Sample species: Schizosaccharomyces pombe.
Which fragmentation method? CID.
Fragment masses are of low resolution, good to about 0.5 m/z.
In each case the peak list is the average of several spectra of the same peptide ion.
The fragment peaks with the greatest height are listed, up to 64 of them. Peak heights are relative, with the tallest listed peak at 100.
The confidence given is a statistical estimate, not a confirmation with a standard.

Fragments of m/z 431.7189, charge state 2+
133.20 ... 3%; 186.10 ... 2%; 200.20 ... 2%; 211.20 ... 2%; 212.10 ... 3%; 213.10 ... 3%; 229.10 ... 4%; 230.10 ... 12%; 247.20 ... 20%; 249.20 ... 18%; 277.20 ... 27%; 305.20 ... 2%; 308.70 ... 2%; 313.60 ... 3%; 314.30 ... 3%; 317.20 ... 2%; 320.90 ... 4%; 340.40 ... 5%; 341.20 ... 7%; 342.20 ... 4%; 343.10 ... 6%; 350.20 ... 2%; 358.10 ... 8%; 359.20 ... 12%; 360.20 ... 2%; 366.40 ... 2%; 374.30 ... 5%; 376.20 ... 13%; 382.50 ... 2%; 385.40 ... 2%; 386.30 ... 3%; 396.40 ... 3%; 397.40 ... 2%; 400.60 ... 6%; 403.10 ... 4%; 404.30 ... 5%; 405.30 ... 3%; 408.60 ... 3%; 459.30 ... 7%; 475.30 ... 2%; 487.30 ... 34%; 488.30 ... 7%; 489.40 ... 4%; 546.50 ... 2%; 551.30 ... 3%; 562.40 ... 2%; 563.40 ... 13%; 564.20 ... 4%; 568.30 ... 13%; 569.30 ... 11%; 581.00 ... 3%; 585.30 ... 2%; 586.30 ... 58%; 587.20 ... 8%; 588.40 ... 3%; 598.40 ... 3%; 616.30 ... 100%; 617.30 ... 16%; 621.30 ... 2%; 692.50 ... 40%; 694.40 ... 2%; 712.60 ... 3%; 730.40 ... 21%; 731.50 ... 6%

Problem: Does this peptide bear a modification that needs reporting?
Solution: No, there is none to report.

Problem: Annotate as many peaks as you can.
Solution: y1 at 133.20; y2 at 247.20; y3 at 376.20; y5 at 586.30; b2 at 277.20; b3 at 374.30; b4 at 487.30; b5 at 616.30; b6 at 730.40; y2-H2O at 229.10; y2-NH3 at 230.10; y3-NH3 at 359.20; y5-H2O at 568.30; b5-H2O at 598.40; a2 at 249.20; y3-NH3 13C at 360.20; b4 13C at 488.30; y5 13C at 587.20; b5 13C at 617.30; b6 13C at 731.50

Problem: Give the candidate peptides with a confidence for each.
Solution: YLPLENN
Assignment confidence: very strong

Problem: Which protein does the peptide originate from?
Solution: Vitamin B6 transporter bsu1 (bsu1, P33532), residues 520 to 526.

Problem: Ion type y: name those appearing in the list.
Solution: y1, y2, y3 and y5.

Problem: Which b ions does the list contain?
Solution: b2, b3, b4, b5 and b6.

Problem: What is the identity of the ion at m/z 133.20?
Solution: The ion y1 gives the peak at m/z 133.20; it corresponds to the last residue (N), charge 1+.